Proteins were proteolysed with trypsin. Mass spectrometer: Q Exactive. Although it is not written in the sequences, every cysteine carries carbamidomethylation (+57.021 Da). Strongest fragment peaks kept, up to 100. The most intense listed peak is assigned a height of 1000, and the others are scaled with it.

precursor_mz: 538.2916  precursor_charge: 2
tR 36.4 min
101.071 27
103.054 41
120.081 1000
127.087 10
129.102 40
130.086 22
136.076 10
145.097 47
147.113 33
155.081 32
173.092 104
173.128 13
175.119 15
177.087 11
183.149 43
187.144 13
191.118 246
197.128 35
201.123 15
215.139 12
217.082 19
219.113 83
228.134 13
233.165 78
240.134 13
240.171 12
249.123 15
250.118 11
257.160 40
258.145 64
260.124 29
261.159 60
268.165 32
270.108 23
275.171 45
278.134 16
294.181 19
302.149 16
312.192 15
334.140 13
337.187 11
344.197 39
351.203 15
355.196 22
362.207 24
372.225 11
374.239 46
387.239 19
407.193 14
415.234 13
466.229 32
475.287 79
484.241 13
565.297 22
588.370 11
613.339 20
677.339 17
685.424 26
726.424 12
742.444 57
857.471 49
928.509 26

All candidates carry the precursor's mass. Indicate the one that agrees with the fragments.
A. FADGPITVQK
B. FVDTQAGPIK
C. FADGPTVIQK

A, sequence FADGPITVQK. Matched b and y ion counts: 11 for A, 2 for B and 9 for C.

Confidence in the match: near certain, 99%
Peak labels:
  147.113 y1
  275.171 y2
  374.239 y3
  475.287 y4
  588.370 y5
  685.424 y6
  742.444 y7
  857.471 y8
  928.509 y9
  219.113 b2
  334.140 b3
  129.102 y1-H2O
  130.086 y1-NH3
  257.160 y2-H2O
  258.145 y2-NH3
  191.118 a2
  127.087 int GP-CO
  155.081 int GP
  173.128 int TV-CO
  187.144 int IT-CO
  197.128 int IT-H2O
  201.123 int TV
  215.139 int IT
  228.134 int VQ
  268.165 int GPI
  270.108 int DGP
  294.181 int PIT-H2O
  312.192 int PIT
  101.071 immonium Q
  120.081 immonium F